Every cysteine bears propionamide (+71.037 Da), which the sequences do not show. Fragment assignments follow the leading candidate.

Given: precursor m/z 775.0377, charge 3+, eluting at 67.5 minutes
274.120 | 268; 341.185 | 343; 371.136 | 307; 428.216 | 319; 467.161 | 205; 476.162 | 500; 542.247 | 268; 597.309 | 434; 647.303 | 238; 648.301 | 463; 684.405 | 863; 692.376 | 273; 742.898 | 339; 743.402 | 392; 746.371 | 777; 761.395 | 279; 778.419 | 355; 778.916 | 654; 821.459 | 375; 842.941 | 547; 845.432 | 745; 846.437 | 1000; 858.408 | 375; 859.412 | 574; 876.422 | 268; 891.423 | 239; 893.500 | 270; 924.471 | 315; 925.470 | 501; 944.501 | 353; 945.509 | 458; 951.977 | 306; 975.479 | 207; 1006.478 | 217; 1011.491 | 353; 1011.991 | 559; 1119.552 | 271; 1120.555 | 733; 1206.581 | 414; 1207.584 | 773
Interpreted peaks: y(6) at 684.405 | y(7) at 821.459 | y(12)^2 at 692.376 | y(13)^2 at 742.898 | y(14)^2 at 778.419 | y(15)^2 at 842.941 | y(16)^2 at 924.471 | y(17)^2 at 1011.491 | b(3) at 476.162 | a(2) at 274.120 | internal-CYE at 467.161 | y(13)^2 iso1 at 743.402 | y(14)^2 iso1 at 778.916 | y(17)^2 iso1 at 1011.991
Possible peptides:
#1 DWCYEATYSQLAHPIQQAK 0.90
Molecular formula: C104H151N27O32S
Matched intensity: 35%
Backbone bonds with an ion: 8 of 18
Species: Homo sapiens
Neutral mass: 2322.091 Da
Stretches of unproven order: D1-W2, Y8-A12, P14-K19

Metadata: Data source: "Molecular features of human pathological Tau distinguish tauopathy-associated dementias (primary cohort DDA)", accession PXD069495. The sample was obtained from Homo sapiens. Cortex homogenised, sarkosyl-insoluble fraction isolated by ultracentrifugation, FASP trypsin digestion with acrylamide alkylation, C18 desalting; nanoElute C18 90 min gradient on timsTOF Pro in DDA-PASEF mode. The sample: material: cerebral cortex; clinical group: chronic traumatic encephalopathy; extract: sarkosyl-insoluble fraction. Protease used: trypsin. Instrument = timsTOF Pro.